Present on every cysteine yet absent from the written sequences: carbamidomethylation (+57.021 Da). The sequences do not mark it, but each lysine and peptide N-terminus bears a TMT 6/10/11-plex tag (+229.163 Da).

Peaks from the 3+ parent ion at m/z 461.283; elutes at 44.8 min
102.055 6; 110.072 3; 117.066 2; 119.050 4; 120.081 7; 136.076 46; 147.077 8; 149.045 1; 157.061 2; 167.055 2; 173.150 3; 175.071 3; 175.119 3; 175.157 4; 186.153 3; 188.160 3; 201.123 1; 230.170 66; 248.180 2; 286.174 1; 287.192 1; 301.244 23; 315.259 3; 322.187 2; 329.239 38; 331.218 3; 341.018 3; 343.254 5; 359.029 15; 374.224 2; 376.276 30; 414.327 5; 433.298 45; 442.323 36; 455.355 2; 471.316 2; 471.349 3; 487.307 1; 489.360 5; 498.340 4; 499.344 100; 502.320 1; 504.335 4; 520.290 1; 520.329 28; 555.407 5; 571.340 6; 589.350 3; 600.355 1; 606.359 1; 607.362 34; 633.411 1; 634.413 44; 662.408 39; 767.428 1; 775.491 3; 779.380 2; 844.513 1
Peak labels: 136.076 [imm Y]; 147.077 [internal SS-28]; 157.061 [internal SS-18]; 175.071 [internal SS]; 201.123 [internal IS]; 230.170 [intact tag]; 301.244 [a1]; 329.239 [b1]; 376.276 [y1]; 414.327 [a2]; 433.298 [y2]; 442.323 [b2]; 471.349 [a3]; 499.344 [b3]; 502.320 [y3-18]; 520.329 [y3]; 589.350 [y4-18]; 607.362 [y4]; 634.413 [a4]; 662.408 [b4]; 775.491 [b5]; 844.513 [b6-18]
First choice: VLGYISSGK
ID confidence: 0.99
Alternative assignments: none
Modifications: only the fixed ones
Chemical formula: C58[13C]8H110N12[15N]2O17
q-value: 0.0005
Observed mass: 1380.827 Da

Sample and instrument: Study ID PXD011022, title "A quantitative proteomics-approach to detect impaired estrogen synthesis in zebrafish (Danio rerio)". Taxon: Danio rerio. Sample conditions: material: testis; time: 21 days exposure. The digest was prepared with trypsin. Spectrometer: Q Exactive.